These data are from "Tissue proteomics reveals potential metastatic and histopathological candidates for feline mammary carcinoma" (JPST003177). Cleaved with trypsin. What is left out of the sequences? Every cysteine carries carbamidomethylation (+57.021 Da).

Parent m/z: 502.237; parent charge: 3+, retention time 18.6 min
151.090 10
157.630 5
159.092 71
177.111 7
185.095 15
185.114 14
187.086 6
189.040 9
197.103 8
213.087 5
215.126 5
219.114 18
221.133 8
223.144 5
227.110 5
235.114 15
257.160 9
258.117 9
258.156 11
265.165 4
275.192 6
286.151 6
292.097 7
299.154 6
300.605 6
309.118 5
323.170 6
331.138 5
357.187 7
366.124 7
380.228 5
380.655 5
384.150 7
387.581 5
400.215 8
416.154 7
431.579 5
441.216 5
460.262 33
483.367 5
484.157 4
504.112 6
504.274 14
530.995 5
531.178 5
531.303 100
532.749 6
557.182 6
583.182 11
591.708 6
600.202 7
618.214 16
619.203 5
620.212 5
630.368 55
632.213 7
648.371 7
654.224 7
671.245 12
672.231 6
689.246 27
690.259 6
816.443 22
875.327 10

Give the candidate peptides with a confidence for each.
DPNGM[Oxidation]SAWVAWVR
Confidence: almost certain

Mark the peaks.
y3 460.26, y4 531.30, y5 630.37, y6 816.44, b2 213.09, b4 384.15, b5 531.18, b6 618.21, b7 689.25, b8 875.33, y2-NH3 257.16, y6-NH3++ 400.22, b3-H2O 309.12, b6-H2O 600.20, b7-H2O 671.25, b7-NH3 672.23, a2 185.10, int. WV-CO 258.16, int. WV 286.15, int. AWV 357.19, int. PNGM[Oxidation] 416.15, imm(W) 159.09

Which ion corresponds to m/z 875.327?
Peak at m/z 875.327, assigned b8: the first 8 residues (DPNGMSAW), charge 1+.

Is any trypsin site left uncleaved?
Zero missed sites.